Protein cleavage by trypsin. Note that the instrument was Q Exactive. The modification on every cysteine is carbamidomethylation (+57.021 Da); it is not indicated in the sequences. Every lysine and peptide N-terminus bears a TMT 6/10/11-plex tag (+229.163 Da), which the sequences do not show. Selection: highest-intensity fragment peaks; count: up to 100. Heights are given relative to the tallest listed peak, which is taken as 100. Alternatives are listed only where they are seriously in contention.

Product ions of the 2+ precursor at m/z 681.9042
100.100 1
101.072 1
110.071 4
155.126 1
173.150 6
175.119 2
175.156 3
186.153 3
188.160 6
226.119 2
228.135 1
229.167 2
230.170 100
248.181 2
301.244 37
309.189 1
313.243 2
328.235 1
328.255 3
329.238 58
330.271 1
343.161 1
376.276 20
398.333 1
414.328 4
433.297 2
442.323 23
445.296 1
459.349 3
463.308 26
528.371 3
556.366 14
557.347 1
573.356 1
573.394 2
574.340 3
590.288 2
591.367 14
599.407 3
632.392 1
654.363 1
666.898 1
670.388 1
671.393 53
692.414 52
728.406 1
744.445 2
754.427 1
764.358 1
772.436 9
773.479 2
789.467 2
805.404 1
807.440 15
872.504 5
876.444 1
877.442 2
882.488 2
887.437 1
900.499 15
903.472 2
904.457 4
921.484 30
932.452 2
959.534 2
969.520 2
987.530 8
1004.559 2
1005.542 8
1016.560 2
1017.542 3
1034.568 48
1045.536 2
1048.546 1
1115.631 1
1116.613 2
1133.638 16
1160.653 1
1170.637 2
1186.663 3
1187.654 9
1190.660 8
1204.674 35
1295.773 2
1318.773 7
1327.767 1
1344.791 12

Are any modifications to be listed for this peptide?
No modifications to list.

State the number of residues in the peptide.
Peptide length = 8 residues.

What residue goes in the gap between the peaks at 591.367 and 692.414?
The separation is 101.047, consistent with threonine (T) at residue mass 101.048.

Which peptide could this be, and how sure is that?
1. VLNDTQSK | confident

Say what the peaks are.
* 101.072 = imm Q
* 228.135 = internal-LN
* 230.170 = cleaved tag
* 301.244 = a1
* 329.238 = b1
* 343.161 = internal-LND
* 376.276 = y1
* 414.328 = a2
* 442.323 = b2
* 445.296 = y2-H2O
* 463.308 = y2
* 528.371 = a3
* 556.366 = b3
* 573.356 = y3-H2O
* 574.340 = y3-NH3
* 591.367 = y3
* 654.363 = b4-NH3
* 671.393 = b4
* 692.414 = y4
* 744.445 = a5
* 754.427 = b5-H2O
* 772.436 = b5
* 807.440 = y5
* 872.504 = a6
* 882.488 = b6-H2O
* 900.499 = b6
* 903.472 = y6-H2O
* 904.457 = y6-NH3
* 921.484 = y6
* 959.534 = a7
* 969.520 = b7-H2O
* 987.530 = b7
* 1016.560 = y7-H2O
* 1017.542 = y7-NH3
* 1034.568 = y7

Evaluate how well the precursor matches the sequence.
Taking 681.9033 as the calculated m/z, the error equals +1.3 ppm.